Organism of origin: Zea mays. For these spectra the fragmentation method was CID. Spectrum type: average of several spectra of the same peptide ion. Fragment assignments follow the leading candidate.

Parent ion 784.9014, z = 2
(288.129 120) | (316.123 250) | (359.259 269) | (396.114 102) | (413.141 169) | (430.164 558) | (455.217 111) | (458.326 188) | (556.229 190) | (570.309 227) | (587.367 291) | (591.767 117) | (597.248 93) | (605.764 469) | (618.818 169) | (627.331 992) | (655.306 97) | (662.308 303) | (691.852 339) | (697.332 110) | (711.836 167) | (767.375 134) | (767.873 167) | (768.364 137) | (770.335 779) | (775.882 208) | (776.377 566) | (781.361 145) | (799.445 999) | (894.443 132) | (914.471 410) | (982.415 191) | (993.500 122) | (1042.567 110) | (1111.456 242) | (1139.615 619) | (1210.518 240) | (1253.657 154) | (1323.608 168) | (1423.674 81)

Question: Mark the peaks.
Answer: 359.26 y3 +LVK, 458.33 y4 +V, 587.37 y5 +E, 799.45 y7 +PD, 914.47 y8 +D, 1042.57 y9 +K, 1139.62 y10 +P, 570.31 y10++, 1253.66 y11 +N, 627.33 y11++, 691.85 y12++ +E, 316.12 b2 +WE, 430.16 b3 +N, 655.31 b5 +PK, 770.34 b6 +D, 982.42 b8 +PD, 1111.46 b9 +E, 556.23 b9++, 1210.52 b10 +V, 605.76 b10++, 1323.61 b11 +L, 662.31 b11++, 711.84 b12++ +V, 618.82 y11-NH3++, 413.14 b3-NH3, 597.25 b10-NH3++, 288.13 a2, 775.88 p-H2O++, 776.38 p-NH3++, 455.22 internal NPKD

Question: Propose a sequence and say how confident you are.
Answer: WENPKDPDEVLVK
ID confidence: secure, 99%

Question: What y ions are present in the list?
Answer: y3, y4, y5, y7, y8, y9, y10, y11 and y12.

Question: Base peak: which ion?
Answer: mz=799.445; ion=y7; description=the last 7 residues (PDEVLVK), charge 1+

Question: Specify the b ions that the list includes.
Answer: b2, b3, b5, b6, b8, b9, b10, b11 and b12.

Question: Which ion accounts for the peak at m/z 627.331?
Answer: The ion observed at m/z 627.331 is y11++. It represents the last 11 residues (NPKDPDEVLVK), charge 2+.